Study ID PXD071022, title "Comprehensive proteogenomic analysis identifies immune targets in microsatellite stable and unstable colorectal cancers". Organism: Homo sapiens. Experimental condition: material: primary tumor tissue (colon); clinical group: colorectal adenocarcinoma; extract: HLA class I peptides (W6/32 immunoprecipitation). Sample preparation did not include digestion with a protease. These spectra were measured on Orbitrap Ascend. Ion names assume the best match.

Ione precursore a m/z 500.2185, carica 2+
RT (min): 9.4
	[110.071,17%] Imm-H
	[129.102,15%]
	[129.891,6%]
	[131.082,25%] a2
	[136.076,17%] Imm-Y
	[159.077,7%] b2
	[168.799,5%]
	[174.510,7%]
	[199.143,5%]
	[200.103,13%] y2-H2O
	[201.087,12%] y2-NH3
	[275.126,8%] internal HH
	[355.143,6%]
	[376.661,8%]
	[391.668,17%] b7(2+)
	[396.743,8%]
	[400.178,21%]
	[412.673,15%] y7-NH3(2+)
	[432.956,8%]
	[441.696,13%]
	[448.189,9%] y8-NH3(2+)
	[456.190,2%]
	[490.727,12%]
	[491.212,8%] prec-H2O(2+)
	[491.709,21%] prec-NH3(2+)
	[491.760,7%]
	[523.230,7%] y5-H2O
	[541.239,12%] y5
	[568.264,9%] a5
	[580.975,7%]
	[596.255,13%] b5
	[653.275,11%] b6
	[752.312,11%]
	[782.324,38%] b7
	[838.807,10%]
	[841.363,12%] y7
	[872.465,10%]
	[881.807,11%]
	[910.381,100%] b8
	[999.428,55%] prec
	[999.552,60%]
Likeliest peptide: SAYHHGEQA
Match confidence: very high, 99%
Modified residues: none
Molecular formula: C42H58N14O15
Theoretical neutral mass: 998.4206 Da
Mass error: +1.8 ppm
Share of listed intensity explained: 65%
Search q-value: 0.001
Source protein: DNA topoisomerase 2-beta (TOP2B, Q02880)
Protein's organism: Homo sapiens
Residues the ladder does not order: S1-A2, Y3-H4